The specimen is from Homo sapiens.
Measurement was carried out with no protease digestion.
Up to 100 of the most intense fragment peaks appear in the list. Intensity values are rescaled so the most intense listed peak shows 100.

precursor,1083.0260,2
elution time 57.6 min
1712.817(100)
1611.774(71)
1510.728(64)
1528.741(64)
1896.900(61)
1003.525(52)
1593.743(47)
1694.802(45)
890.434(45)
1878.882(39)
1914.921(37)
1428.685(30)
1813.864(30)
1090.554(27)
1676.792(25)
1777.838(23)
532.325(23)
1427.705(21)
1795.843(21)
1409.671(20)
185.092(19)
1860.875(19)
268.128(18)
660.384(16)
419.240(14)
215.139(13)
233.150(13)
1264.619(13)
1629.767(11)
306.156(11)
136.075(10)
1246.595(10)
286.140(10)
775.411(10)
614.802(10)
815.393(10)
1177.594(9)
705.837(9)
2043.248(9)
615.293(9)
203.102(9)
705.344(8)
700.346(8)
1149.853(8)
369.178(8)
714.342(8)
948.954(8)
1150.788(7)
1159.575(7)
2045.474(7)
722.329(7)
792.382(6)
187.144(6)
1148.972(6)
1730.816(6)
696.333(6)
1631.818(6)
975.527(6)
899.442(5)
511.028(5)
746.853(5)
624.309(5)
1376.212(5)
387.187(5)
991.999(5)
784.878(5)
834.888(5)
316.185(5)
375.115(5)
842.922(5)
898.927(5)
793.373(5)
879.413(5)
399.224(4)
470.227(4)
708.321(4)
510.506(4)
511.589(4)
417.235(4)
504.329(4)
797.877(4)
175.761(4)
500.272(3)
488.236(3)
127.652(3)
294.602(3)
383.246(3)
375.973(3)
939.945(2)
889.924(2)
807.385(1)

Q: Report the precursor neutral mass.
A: Result 2164.037 Da; calc: (m/z − 1.00728) × 2.

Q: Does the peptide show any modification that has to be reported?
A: No, nothing to report.

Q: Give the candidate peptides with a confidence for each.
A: PAHLLQDDISSSYTTTTTIT - high, 99%

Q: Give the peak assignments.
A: 136.075 is imm(Y), 185.092 is internal TT-H2O, 203.102 is internal TT, 215.139 is y2-H2O, 233.150 is y2, 306.156 is b3, 316.185 is y3-H2O, 417.235 is y4-H2O, 419.240 is b4, 504.329 is a5, 532.325 is b5, 624.309 is b12-NH3^2+, 660.384 is b6, 705.344 is b13-H2O^2+, 705.837 is b13-NH3^2+, 714.342 is b13^2+, 775.411 is b7, 815.393 is b15^2+, 890.434 is b8, 975.527 is a9, 1003.525 is b9, 1090.554 is b10, 1159.575 is b11-H2O, 1177.594 is b11, 1246.595 is b12-H2O, 1264.619 is b12, 1409.671 is b13-H2O, 1427.705 is b13, 1510.728 is b14-H2O, 1528.741 is b14, 1611.774 is b15-H2O, 1629.767 is b15, 1712.817 is b16-H2O, 1730.816 is b16, 1813.864 is b17-H2O, 1914.921 is b18-H2O